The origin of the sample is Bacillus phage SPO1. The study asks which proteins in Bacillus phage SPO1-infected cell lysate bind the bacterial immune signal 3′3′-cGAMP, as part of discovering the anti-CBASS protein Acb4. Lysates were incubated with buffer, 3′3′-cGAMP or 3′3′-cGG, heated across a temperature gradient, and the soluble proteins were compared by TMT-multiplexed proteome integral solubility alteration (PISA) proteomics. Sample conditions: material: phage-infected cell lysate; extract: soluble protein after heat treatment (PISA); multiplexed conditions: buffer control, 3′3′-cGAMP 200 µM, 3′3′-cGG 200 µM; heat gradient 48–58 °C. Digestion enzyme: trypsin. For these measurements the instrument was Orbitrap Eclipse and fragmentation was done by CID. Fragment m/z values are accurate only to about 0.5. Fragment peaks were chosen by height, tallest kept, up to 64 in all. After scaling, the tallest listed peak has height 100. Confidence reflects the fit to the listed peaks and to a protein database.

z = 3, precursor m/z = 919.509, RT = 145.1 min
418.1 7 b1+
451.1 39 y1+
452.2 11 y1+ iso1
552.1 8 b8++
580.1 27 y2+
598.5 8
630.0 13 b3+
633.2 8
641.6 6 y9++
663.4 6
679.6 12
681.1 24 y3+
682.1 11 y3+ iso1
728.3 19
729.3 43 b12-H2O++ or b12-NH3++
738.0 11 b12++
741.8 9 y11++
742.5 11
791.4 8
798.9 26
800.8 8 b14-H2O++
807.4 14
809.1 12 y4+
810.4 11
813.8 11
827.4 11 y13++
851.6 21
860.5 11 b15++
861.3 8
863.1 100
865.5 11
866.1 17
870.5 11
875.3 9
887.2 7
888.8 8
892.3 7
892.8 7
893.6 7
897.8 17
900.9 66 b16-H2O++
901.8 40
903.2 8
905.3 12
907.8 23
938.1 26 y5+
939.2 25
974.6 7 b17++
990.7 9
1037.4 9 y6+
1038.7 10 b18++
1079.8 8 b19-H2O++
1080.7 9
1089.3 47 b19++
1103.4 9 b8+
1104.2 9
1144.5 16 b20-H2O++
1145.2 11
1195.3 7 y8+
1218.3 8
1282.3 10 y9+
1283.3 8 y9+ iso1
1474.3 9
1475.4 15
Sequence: (tmtpro)-ILVSSEGINGTVSGTVEQTEK(tmtpro)
Confidence in the match: 0.99
Runners-up: none
Modifications: a TMTpro tag on the N-terminus and a TMTpro tag on K21; Molecular formula: C106[13C]14H204N26[15N]4O42; Monoisotopic mass: 2755.5100 Da; Matched intensity: 47%; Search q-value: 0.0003; Measured neutral mass: 2755.505 Da; Residues the ladder does not order: L2-V3, S4-I8, N9-G10, T11-V12, G14-T15